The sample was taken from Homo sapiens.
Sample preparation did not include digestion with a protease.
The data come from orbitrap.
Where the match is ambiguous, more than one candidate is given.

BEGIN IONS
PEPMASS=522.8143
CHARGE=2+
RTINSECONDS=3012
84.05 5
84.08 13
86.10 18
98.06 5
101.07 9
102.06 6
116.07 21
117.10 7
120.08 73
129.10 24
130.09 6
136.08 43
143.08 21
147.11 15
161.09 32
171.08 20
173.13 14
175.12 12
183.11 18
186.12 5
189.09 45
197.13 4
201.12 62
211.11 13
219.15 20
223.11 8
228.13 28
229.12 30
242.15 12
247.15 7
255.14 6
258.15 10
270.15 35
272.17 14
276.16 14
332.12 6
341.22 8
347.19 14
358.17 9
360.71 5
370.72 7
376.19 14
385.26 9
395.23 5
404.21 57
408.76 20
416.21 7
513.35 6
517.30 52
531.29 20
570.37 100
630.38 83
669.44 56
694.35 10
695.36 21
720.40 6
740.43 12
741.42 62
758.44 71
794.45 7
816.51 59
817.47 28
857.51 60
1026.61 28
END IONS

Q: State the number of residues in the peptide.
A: 9 residues in total.

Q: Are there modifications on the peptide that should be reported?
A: No, nothing to report.

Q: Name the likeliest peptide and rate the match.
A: EVFVGKIPR, high, 99%

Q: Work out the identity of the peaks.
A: 84.05 -> imm. E-H2O, 84.08 -> imm. K-NH3, 86.10 -> imm. L/I, 102.06 -> a1, 120.08 -> imm. F, 175.12 -> y1, 201.12 -> a2, 211.11 -> b2-H2O, 229.12 -> b2, 255.14 -> y2-NH3, 272.17 -> y2, 358.17 -> b3-H2O, 376.19 -> b3, 385.26 -> y3, 408.76 -> y7^2+, 513.35 -> y4, 570.37 -> y5, 669.44 -> y6, 816.51 -> y7
Another precursor seems to contribute: STVQILGAEK, charge 2, m/z 523.30; its peaks: 147.11 -> y1, 189.09 -> b2, 276.16 -> y2, 347.19 -> y3, 404.21 -> y4, 416.21 -> b4, 517.30 -> y5, 630.38 -> y6, 758.44 -> y7, 857.51 -> y8